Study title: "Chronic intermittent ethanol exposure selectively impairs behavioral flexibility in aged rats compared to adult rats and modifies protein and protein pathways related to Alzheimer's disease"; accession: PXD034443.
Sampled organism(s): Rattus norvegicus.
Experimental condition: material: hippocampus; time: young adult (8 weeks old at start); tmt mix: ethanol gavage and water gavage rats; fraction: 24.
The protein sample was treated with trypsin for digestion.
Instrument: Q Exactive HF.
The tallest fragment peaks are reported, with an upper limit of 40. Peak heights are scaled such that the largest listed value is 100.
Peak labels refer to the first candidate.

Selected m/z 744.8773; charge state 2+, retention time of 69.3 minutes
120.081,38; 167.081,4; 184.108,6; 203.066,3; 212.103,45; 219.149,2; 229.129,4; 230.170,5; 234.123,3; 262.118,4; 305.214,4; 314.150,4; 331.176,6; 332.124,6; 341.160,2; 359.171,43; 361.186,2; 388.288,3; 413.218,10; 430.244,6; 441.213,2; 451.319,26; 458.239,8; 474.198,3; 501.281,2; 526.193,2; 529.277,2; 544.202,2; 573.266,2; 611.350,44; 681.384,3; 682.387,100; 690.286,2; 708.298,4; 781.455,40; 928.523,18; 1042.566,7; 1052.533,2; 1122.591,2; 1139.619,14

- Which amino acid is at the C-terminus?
  K = lysine.

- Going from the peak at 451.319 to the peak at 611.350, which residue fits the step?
  The gap is 160.031, which matches cysteine (C) with carbamidomethylation, residue mass 160.031.

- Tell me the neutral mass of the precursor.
  Mass (neutral) 1487.740 Da, computed as (m/z − 1.00728) × 2.

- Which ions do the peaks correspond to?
  451.32 y1 +K[+304.2071], 611.35 y2 +C[+57.0215], 682.39 y3 +A, 781.46 y4 +V, 928.52 y5 +F, 1042.57 y6 +N, 1139.62 y7 +P, 203.07 b2 +DS, 708.30 b6, 1122.59 y7-NH3, 332.12 b3-H2O, 544.20 b5-NH3, 690.29 b6-H2O, 184.11 PN-CO internal, 212.10 PN internal, 234.12 NF-CO internal, 262.12 NF internal, 359.17 FPN internal, 361.19 NFV internal, 458.24 PNFV internal, 529.28 PNFVA internal, 120.08 imm. F, 305.21 tag ion

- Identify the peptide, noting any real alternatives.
  DSFPNFVAC[+57.0215]K[+304.2071] (confidence 0.99)

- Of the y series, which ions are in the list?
  y1, y2, y3, y4, y5, y6 and y7.